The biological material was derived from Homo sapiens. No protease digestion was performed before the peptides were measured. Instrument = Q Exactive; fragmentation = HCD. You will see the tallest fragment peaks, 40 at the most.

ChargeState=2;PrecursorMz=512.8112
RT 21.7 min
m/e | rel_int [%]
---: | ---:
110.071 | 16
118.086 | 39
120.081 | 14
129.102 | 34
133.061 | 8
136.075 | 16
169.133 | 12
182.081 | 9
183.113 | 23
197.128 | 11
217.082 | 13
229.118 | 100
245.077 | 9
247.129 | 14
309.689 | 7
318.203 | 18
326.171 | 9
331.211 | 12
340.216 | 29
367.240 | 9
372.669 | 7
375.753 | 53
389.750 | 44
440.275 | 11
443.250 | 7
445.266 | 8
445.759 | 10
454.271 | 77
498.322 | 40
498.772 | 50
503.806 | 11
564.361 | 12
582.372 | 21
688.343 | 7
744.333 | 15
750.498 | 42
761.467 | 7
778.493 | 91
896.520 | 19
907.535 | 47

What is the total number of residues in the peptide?
Residue count: 9.

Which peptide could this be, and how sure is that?
1. KPRVTPVEV: 99%

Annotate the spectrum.
m/z 118.086: y1
m/z 247.129: y2
m/z 443.250: y4
m/z 896.520: y8
m/z 582.372: b5
m/z 340.216: b6++
m/z 778.493: b7
m/z 389.750: b7++
m/z 907.535: b8
m/z 454.271: b8++
m/z 229.118: y2-H2O
m/z 564.361: b5-H2O
m/z 331.211: b6-H2O++
m/z 761.467: b7-NH3
m/z 445.266: b8-H2O++
m/z 445.759: b8-NH3++
m/z 750.498: a7
m/z 503.806: parent-H2O++
m/z 169.133: int PV-CO
m/z 197.128: int PV
m/z 326.171: int PVE

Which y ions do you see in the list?
y1, y2, y4 and y8.

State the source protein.
RNA polymerase II-associated factor 1 homolog (PAF1, Q8N7H5), residues 196 to 204.

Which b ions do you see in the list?
b5, b6, b7 and b8.

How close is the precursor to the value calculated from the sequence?
m/z calculated: 512.8111. Resulting error: +0.2 ppm.